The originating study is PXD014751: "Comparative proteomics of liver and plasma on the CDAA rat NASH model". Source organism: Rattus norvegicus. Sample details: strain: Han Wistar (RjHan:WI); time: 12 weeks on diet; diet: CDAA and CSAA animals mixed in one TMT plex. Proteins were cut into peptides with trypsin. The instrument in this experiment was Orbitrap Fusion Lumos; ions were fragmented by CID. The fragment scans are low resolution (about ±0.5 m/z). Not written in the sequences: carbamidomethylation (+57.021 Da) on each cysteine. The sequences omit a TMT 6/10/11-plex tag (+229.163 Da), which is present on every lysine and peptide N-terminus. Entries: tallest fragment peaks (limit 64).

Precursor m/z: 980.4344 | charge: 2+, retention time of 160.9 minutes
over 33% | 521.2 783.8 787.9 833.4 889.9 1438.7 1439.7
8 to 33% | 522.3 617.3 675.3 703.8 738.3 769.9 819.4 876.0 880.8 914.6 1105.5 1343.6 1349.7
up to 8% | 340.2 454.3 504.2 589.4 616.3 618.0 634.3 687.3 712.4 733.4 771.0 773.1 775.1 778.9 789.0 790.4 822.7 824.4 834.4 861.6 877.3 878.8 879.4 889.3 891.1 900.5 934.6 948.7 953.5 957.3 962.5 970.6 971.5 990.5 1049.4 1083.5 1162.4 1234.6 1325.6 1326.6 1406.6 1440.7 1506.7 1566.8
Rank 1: SHYPFEDEDGCVIY - near certain, 99%
Modified residues: only the fixed ones
Molecular formula: C85[13C]4H123N18[15N]O29S
Monoisotopic mass: 1958.8559 Da
Intensity explained: 47%
Bonds covered: 10 of 13
Protein match: C3 and PZP-like, alpha-2-macroglobulin domain containing 8 (Mug6, A0A8I6AG69)
Position in protein: 626-639
Neutral mass: 1958.854 Da
Stretches of unproven order: S1-H2, P4-E6
Ion assignments:
b2: 454.3
a3: 589.4
b3: 617.3
b9++: 675.3
b10++: 703.8
b11++: 783.8
b12++: 833.4
b13++: 889.9
a6: 962.5
prec-H2O++: 971.5
b6: 990.5
b7: 1105.5
b8: 1234.6
y11-H2O: 1325.6
y11: 1343.6
b9: 1349.7
b10: 1406.6
y12: 1506.7
b11: 1566.8